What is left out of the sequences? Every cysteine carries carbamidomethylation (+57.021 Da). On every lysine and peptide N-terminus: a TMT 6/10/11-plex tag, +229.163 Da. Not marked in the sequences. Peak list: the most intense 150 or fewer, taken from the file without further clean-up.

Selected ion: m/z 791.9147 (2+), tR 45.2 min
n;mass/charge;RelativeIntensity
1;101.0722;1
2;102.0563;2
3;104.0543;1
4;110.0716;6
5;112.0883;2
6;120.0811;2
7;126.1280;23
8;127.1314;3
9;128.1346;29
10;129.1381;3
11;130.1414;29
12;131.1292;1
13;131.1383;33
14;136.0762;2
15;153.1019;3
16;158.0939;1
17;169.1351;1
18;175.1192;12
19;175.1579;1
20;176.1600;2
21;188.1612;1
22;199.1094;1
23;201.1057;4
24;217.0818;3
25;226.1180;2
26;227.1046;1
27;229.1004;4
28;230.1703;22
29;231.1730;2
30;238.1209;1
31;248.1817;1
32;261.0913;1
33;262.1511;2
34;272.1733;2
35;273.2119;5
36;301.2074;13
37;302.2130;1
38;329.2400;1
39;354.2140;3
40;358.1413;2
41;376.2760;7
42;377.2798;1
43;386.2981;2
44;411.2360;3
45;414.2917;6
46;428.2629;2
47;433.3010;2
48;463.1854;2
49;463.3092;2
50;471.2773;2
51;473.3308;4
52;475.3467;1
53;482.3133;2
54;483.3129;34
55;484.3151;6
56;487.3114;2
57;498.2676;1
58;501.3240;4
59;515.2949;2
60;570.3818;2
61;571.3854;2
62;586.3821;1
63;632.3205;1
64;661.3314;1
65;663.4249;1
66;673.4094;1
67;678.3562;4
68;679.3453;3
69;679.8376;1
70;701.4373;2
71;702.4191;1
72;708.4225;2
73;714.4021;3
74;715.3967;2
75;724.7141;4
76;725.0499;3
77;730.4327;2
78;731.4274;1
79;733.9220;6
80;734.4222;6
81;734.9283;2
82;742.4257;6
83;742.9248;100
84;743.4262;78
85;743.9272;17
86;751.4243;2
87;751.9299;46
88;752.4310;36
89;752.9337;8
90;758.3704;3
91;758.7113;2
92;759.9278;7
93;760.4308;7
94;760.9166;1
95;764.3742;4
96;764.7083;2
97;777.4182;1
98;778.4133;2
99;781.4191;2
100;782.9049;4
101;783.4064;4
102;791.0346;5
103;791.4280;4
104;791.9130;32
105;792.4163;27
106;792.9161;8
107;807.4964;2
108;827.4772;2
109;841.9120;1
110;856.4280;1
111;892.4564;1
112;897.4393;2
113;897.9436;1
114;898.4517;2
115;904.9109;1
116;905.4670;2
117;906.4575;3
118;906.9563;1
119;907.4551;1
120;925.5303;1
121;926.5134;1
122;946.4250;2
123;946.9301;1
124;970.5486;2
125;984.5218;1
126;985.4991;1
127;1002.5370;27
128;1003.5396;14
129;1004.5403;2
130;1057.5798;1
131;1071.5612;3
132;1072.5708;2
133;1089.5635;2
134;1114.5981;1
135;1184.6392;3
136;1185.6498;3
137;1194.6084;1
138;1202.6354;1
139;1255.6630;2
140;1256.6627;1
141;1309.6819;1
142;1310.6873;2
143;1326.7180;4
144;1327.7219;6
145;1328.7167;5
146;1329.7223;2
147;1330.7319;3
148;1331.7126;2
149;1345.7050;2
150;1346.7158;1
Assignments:
| m/z | ion |
|---|---|
| 101.0722 | immonium Q |
| 112.0883 | immonium R-NH3 |
| 126.1280 | reporter |
| 127.1314 | reporter |
| 128.1346 | reporter |
| 129.1381 | reporter |
| 130.1414 | reporter |
| 131.1383 | reporter |
| 136.0762 | immonium Y |
| 158.0939 | y1-NH3 |
| 175.1192 | y1 |
| 226.1180 | internal PQ |
| 230.1703 | cleaved tag |
| 231.1730 | cleaved tag iso1 |
| 273.2119 | a1 |
| 301.2074 | b1 |
| 302.2130 | b1 iso1 |
| 354.2140 | y3-NH3 |
| 386.2981 | a2 |
| 411.2360 | y4-NH3 |
| 414.2917 | b2 |
| 428.2629 | y4 |
| 483.3129 | b3-H3PO4 |
| 484.3151 | b3-H3PO4 iso1 |
| 498.2676 | y5-NH3 |
| 515.2949 | y5 |
| 661.3314 | y6-NH3 |
| 678.3562 | y6 |
| 708.4225 | b5-H3PO4 |
| 742.9248 | precursor-H3PO4^2 |
| 743.4262 | precursor-H3PO4^2 iso1 |
| 743.9272 | precursor-H3PO4^2 iso2 |
| 777.4182 | y7 |
| 782.9049 | precursor-H2O^2 |
| 783.4064 | precursor-H2O^2 iso1 |
| 791.9130 | precursor^2 |
| 792.4163 | precursor^2 iso1 |
| 792.9161 | precursor^2 iso2 |
| 807.4964 | b6-H3PO4 |
| 905.4670 | b6 |
| 970.5486 | b7-H3PO4 |
| 984.5218 | y9-H2O |
| 1002.5370 | y9 |
| 1003.5396 | y9 iso1 |
| 1004.5403 | y9 iso2 |
| 1057.5798 | b8-H3PO4 |
| 1071.5612 | y10-H3PO4 |
| 1072.5708 | y10-H3PO4 iso1 |
| 1184.6392 | y11-H3PO4 |
| 1185.6498 | y11-H3PO4 iso1 |
Possible identities:
* ALS(ph)PQVYSGPVR (confident, 99%)
Mods: phosphorylation on S3 | Elemental formula: C65[13C]4H113N17[15N]O22P | Calculated mass: 1581.8119 Da | Error: +1.9 ppm | Share of listed intensity explained: 65% | Backbone bonds with an ion: 8 of 11 | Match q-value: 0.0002 | Protein: Protein mono-ADP-ribosyltransferase PARP3 (Parp3, Q3ULW8) | Residues: 165-176

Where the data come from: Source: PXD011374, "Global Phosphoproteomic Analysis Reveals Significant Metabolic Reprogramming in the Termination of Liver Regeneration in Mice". The sample was prepared from Mus musculus. Conditions of this sample: material: liver; extract: phosphopeptides (IMAC enrichment). Digestion protease: trypsin. The mass spectrometer used was Q Exactive Plus, with HCD as the fragmentation method.